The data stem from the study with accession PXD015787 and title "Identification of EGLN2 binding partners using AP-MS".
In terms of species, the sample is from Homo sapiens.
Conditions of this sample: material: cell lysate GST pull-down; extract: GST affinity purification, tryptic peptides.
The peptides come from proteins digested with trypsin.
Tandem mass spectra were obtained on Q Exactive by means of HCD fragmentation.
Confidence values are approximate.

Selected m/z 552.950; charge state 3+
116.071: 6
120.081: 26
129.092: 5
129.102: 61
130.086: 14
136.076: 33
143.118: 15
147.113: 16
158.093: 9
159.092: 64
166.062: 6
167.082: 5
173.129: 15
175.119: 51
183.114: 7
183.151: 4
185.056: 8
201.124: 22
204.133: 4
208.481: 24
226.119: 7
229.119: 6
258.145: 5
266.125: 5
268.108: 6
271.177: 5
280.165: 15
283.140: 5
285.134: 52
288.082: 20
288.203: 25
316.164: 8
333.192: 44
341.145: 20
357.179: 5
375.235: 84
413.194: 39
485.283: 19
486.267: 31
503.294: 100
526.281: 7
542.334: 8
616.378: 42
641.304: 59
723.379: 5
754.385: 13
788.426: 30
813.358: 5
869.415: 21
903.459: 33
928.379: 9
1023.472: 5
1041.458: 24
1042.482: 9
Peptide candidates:
1. FHQLDIDD[Carbamidomethyl]LQSIR, probability 90%
PTMs: carbamidomethylation on D8
Formula: C72H113N21O24
Bonds covered: 11 of 12
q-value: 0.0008
Residues whose order the peaks leave open: F1-H2
Matched peaks: 120.081 immonium F | 158.093 y1-NH3 | 173.129 SI-CO internal | 175.119 y1 | 183.114 SI-H2O internal | 201.124 SI internal | 229.119 LD internal | 266.125 HQ internal | 271.177 y2-NH3 | 285.134 b2 | 288.082 DD[Carbamidomethyl] internal | 288.203 y2 | 357.179 QLD internal | 375.235 y3 | 413.194 b3 | 485.283 y4-H2O | 486.267 y4-NH3 | 503.294 y4 | 526.281 b4 | 616.378 y5 | 641.304 b5 | 754.385 b6 | 788.426 y6 | 869.415 b7 | 903.459 y7 | 1041.458 b8